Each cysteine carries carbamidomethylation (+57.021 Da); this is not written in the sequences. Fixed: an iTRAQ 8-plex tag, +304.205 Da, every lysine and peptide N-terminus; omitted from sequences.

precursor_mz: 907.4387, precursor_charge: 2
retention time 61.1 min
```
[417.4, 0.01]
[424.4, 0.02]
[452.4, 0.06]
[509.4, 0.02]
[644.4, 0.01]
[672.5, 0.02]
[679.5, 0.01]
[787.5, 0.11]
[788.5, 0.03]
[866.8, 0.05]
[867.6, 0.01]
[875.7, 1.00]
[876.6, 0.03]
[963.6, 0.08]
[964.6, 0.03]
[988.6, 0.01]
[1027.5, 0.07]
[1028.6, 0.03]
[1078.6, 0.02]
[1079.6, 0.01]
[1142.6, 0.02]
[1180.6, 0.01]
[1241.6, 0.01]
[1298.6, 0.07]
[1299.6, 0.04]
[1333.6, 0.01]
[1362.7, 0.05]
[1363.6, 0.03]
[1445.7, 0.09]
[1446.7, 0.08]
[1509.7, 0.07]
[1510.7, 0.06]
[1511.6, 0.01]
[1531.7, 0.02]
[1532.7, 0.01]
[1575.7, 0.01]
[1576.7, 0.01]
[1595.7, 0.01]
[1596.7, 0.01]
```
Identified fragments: 679.5 [y(5)+]; 1027.5 [y(8)+ +SNM(ox)]; 1362.7 [y(11)+ +GYD]; 452.4 [b(1)+ +F]; 509.4 [b(2)+ +G]; 672.5 [b(3)+ +Y]; 787.5 [b(4)+ +D]; 988.6 [b(6)+ +SN]; 1298.6 [b(8)+ +M(ox)Y]; 424.4 [a(1)+]; 644.4 [a(3)+]; 788.5 [b(4)+ M+1]; 1028.6 [y(8)+ M+1]; 1299.6 [b(8)+ M+1]; 1363.6 [y(11)+ M+1]
Plausible peptides:
#1 FGYDSNM(ox)YVLER: 99%
Chemical formula: C74[13C]7H120N19[15N]O25S
Theoretical neutral mass: 1812.8659 Da
Protein: Centrosomal protein 170B (Cep170b, D4A1G8)
Position in protein: 89-100
Precursor neutral mass: 1812.863 Da
Residues whose order the peaks leave open: S5-N6, V9-R12

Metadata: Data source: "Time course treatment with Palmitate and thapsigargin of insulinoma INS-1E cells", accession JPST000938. Sample organism: Rattus rattus. Experimental condition: material: INS-1E insulinoma cells; strain: INS-1E. Enzymatic digestion was performed using trypsin. MS2 spectra: CID, acquired on LTQ Orbitrap Velos. Fragment m/z values are accurate only to about 0.5.